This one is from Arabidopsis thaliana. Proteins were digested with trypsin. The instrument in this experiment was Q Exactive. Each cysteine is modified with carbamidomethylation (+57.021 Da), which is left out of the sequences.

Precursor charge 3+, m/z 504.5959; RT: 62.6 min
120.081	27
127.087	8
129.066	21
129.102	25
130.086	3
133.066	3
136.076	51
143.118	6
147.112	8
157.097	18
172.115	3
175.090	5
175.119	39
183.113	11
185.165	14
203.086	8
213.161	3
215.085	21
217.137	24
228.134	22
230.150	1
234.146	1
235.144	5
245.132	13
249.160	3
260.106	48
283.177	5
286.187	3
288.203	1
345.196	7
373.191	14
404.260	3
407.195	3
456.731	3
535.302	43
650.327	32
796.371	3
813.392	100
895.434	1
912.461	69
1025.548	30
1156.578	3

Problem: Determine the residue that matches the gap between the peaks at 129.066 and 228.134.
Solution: Peak-to-peak difference 99.068; matches valine (V), residue mass 99.068.

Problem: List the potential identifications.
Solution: GAVGAMLVYDMTKR - confident

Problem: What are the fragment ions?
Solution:
- y1, 175.119
- y3, 404.260
- y4, 535.302
- y5, 650.327
- y6, 813.392
- y6^2+, 407.195
- y7, 912.461
- y7^2+, 456.731
- y8, 1025.548
- y9, 1156.578
- b2, 129.066
- b3, 228.134
- y2-NH3, 286.187
- y6-NH3, 796.371
- y7-NH3, 895.434
- VG-CO internal, 129.102
- VG internal, 157.097
- AM-CO internal, 175.090
- LV-CO internal, 185.165
- AM internal, 203.086
- LV internal, 213.161
- ML-CO internal, 217.137
- TK internal, 230.150
- ML internal, 245.132
- GAM internal, 260.106
- GAML internal, 373.191
- imm Y, 136.076

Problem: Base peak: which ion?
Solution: The m/z 813.392 peak is y6, meaning the last 6 residues (YDMTKR), charge 1+.

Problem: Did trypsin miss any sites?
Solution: 1 altogether: after K13.

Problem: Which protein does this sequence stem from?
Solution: Ras-related protein RABA4b (RABA4B, Q9SMQ6), residues 89 to 102; it is shared, with other genes numbering 3.

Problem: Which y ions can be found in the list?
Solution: y1, y3, y4, y5, y6, y7, y8 and y9.